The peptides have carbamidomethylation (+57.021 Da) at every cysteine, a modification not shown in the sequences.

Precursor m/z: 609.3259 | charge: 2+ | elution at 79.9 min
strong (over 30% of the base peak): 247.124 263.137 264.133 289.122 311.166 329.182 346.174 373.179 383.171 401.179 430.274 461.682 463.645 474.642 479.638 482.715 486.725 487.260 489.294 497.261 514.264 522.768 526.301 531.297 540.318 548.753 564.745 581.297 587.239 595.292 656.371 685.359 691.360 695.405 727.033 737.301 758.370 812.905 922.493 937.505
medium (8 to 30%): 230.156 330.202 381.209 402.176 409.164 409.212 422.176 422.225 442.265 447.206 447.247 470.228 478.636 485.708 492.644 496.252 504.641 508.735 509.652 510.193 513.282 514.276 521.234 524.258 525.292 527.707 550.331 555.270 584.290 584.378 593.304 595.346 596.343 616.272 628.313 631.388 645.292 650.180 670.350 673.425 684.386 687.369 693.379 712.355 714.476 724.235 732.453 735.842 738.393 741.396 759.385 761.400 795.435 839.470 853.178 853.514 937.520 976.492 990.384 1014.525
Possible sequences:
1) ISAGLPMATIPF (65%)
Neutral mass: 1216.637 Da
Marked peaks:
| m/z | ion |
|---|---|
| 263.137 | y2 |
| 329.182 | b4 |
| 442.265 | b5 |
| 670.350 | b7 |
| 741.396 | b8 |
| 311.166 | b4-H2O |
| 937.520 | b10-H2O |

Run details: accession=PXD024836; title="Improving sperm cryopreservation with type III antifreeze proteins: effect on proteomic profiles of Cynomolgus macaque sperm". The sample: organism: Macaca fascicularis; material: sperm. The protease here was trypsin. The instrument used was timsTOF Pro.